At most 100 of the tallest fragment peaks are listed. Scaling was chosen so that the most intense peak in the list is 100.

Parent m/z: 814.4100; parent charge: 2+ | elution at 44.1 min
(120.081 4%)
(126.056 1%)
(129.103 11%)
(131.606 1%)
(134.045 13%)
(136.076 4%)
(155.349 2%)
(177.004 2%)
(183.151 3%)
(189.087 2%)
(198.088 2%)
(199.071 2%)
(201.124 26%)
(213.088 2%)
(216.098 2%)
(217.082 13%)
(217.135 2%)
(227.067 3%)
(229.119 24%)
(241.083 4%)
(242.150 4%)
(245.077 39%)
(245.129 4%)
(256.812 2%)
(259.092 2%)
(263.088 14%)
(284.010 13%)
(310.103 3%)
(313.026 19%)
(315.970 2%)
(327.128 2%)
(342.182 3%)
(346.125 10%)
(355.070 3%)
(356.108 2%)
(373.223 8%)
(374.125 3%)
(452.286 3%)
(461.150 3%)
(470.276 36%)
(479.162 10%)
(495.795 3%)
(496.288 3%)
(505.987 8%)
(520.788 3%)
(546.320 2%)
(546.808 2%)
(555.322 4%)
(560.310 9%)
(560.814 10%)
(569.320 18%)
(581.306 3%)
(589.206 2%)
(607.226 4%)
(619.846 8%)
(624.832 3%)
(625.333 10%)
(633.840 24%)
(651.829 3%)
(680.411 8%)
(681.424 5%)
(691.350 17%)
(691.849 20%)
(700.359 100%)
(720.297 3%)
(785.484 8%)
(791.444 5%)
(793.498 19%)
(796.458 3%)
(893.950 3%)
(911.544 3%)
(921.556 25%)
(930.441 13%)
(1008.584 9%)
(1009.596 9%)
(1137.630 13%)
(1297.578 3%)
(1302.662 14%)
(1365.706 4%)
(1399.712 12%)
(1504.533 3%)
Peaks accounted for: 120.081 [imm(F)], 134.045 [y1], 189.087 [internal SE-CO], 198.088 [internal QS-H2O], 199.071 [internal SE-H2O], 201.124 [a2], 216.098 [internal QS], 217.082 [internal SE], 217.135 [internal PF-CO], 229.119 [b2], 241.083 [internal EE-H2O], 242.150 [internal LQ], 245.077 [y2-H2O], 245.129 [internal PF], 259.092 [internal EE], 263.088 [y2], 342.182 [internal PPF], 346.125 [internal SEE], 373.223 [internal PFK], 452.286 [internal PLLQ], 461.150 [y4-H2O], 470.276 [internal PPFK], 479.162 [y4], 589.206 [y5-H2O], 607.226 [y5], 651.829 [y11^2], 680.411 [internal PPFKPL], 691.350 [y12-H2O^2], 691.849 [y12-NH3^2], 700.359 [y12^2], 930.441 [y8], 1302.662 [y11], 1399.712 [y12]
Best hit: VEPPFKPLLQSEED
Chance of being right: 99%
Runners-up: none close
PTMs: none | Formula: C74H114N16O25 | Calculated mass: 1626.8141 Da | Protein match: Ribosomal protein S6 kinase beta-1 (RPS6KB1, P23443) | Position in protein: 365-378 | Species: Homo sapiens | Observed mass: 1626.805 Da | Residues the ladder does not order: V1-E2, P4-K6, P7-L9, S11-E12

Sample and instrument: Species of origin: Homo sapiens. Fragmentation mode: HCD.